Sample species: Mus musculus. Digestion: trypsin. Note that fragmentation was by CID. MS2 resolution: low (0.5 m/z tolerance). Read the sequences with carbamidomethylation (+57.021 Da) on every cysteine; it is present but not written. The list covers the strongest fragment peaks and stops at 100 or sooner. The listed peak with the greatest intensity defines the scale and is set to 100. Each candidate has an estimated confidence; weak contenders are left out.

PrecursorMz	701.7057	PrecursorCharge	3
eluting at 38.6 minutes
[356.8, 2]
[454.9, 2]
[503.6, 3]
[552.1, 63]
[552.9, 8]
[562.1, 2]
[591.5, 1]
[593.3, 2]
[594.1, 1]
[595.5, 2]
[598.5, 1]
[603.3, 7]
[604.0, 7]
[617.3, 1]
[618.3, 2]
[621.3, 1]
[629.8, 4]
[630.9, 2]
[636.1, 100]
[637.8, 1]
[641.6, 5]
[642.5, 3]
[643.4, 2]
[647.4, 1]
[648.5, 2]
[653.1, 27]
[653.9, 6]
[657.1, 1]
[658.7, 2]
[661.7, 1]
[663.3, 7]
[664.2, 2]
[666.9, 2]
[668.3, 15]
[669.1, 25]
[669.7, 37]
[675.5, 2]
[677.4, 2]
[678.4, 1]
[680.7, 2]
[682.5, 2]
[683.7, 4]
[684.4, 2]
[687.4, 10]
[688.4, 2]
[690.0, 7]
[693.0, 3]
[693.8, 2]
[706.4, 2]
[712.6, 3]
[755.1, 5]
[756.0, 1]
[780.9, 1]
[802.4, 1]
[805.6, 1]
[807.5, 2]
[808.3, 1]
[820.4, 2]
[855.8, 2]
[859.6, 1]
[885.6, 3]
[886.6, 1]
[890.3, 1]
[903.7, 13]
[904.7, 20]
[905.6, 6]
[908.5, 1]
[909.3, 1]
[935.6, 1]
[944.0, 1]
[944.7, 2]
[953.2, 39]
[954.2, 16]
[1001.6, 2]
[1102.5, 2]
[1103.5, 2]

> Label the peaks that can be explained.
1102.5 y11, 552.1 y11²⁺, 755.1 y14²⁺, 904.7 y17²⁺, 953.2 y18²⁺, 636.1 y18³⁺, 668.3 y19³⁺, 595.5 b6, 903.7 b9-H3PO4, 687.4 b13-H2O²⁺, 669.1 p-H3PO4³⁺, 1103.5 y11 13C

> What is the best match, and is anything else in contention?
TPPPTTPKT[Phospho]PPPVAPKPGSR
Certainty: confident, 98%

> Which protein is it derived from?
Synaptopodin 2-like protein (Synpo2l, Q8BWB1), residues 710 to 729.

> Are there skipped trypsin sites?
Yes: after K8 (1 in all).

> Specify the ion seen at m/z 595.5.
The signal at m/z 595.5 corresponds to b6, namely the first 6 residues (TPPPTT), charge 1+.